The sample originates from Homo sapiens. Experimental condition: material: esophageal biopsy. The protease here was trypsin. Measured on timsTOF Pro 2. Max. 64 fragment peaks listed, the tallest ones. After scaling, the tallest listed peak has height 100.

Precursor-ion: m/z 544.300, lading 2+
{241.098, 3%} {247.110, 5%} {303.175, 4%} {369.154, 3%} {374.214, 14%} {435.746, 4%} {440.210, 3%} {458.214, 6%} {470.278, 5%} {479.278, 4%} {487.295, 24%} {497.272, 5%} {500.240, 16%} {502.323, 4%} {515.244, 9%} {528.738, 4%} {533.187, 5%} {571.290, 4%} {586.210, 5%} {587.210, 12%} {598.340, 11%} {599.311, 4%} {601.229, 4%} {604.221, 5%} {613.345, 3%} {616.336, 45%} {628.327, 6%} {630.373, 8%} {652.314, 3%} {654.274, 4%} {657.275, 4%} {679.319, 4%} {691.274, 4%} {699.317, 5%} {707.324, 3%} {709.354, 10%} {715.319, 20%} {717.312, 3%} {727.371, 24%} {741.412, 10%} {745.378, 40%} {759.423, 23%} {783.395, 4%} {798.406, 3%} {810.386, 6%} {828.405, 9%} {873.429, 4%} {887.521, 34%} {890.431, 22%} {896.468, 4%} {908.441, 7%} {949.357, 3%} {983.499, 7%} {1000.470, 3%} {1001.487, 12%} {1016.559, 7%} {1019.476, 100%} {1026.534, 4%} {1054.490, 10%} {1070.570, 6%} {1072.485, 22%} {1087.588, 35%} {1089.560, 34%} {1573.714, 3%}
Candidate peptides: {"AEKEQELLK": "confident"}
Chemical formula: C47H82N12O17; Bond coverage: 7 of 8; Termini: one end was not made by the enzyme; Order not fixed by the main ion series: L8-K9
Matched peaks:
{241.098, 3%}(none) {247.110, 5%}(none) {303.175, 4%}(none) {369.154, 3%}(none) {374.214, 14%}(none) {435.746, 4%}(y(7)-NH3++) {440.210, 3%}(b(4)-H2O+) {458.214, 6%}(none) {470.278, 5%}(none) {479.278, 4%}(none) {487.295, 24%}(none) {497.272, 5%}(none) {500.240, 16%}(none) {502.323, 4%}(y(4)+) {515.244, 9%}(none) {528.738, 4%}(none) {533.187, 5%}(none) {571.290, 4%}(none) {586.210, 5%}(none) {587.210, 12%}(none) {598.340, 11%}(none) {599.311, 4%}(none) {601.229, 4%}(none) {604.221, 5%}(none) {613.345, 3%}(y(5)-NH3+) {616.336, 45%}(none) {628.327, 6%}(none) {630.373, 8%}(y(5)+) {652.314, 3%}(none) {654.274, 4%}(none) {657.275, 4%}(none) {679.319, 4%}(none) {691.274, 4%}(none) {699.317, 5%}(none) {707.324, 3%}(none) {709.354, 10%}(none) {715.319, 20%}(b(6)+) {717.312, 3%}(none) {727.371, 24%}(none) {741.412, 10%}(y(6)-H2O+) {745.378, 40%}(none) {759.423, 23%}(y(6)+) {783.395, 4%}(none) {798.406, 3%}(none) {810.386, 6%}(b(7)-H2O+) {828.405, 9%}(b(7)+) {873.429, 4%}(none) {887.521, 34%}(y(7)+) {890.431, 22%}(none) {896.468, 4%}(none) {908.441, 7%}(none) {949.357, 3%}(none) {983.499, 7%}(none) {1000.470, 3%}(none) {1001.487, 12%}(none) {1016.559, 7%}(y(8)+) {1019.476, 100%}(none) {1026.534, 4%}(none) {1054.490, 10%}(none) {1070.570, 6%}(none) {1072.485, 22%}(none) {1087.588, 35%}(none) {1089.560, 34%}(none) {1573.714, 3%}(none)